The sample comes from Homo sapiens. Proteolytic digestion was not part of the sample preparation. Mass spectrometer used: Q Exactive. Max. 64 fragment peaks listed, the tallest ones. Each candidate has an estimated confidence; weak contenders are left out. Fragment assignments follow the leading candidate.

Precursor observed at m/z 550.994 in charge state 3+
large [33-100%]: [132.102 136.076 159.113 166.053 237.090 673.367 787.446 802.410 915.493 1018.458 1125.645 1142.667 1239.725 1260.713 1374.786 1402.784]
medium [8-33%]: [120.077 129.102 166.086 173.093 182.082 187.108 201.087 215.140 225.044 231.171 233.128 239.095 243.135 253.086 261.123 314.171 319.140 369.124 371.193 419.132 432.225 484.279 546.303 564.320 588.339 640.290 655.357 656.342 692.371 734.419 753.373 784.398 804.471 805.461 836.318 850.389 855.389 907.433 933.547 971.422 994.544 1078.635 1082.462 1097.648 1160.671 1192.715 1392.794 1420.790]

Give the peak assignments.
ion	m/z
y(1) +L	132.102
y(2) +V	231.171
b(2) +EA	201.087
b(3) +L	314.171
b(5) +IH	564.320
b(6) +Q	692.371
b(7) +L	805.461
b(8) +K	933.547
b(10) +IN	1160.671
b(12) +PY	1420.790
b(5)-H2O	546.303
b(7)-H2O	787.446
b(10)-H2O	1142.667
b(11)-H2O	1239.725
b(12)-H2O	1402.784
a(2)	173.093
a(12)	1392.794
imm(Y)	136.076

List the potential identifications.
1. EALIHQLKINPYVL | 0.99

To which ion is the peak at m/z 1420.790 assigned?
The peak at m/z 1420.790 is assigned to b(12), which represents the first 12 residues (EALIHQLKINPY), charge 1+.

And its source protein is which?
Leucyl-cystinyl aminopeptidase (LNPEP, Q9UIQ6), residues 710 to 723.

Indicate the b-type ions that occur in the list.
b2, b3, b5, b6, b7, b8, b10 and b12.

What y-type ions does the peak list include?
y1 and y2.